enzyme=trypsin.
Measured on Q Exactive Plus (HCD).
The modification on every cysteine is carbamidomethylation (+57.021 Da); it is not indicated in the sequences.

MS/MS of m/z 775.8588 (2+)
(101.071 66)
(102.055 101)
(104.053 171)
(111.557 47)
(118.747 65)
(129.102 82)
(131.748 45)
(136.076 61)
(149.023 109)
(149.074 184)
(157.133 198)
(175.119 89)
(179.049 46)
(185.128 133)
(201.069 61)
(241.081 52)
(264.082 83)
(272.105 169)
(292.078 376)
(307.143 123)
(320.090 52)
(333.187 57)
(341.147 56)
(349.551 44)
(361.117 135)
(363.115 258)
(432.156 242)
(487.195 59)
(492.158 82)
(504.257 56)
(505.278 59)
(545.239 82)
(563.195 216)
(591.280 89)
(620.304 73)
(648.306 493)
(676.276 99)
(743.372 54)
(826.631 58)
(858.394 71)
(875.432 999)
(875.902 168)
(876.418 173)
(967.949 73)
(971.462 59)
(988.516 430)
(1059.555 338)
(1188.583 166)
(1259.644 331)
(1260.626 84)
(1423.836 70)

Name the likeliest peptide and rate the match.
MCAEAIVQGSGNGTR, confident

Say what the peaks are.
175.119: y1, 333.187: y3, 504.257: y5, 591.280: y6, 648.306: y7, 875.432: y9, 988.516: y10, 1059.555: y11, 1259.644: y13, 292.078: b2, 363.115: b3, 492.158: b4, 563.195: b5, 676.276: b6, 264.082: a2, 157.133: int. AI-CO, 185.128: int. AI, 361.117: int. CAE, 432.156: int. CAEA, 101.071: imm Q, 102.055: imm E, 104.053: imm M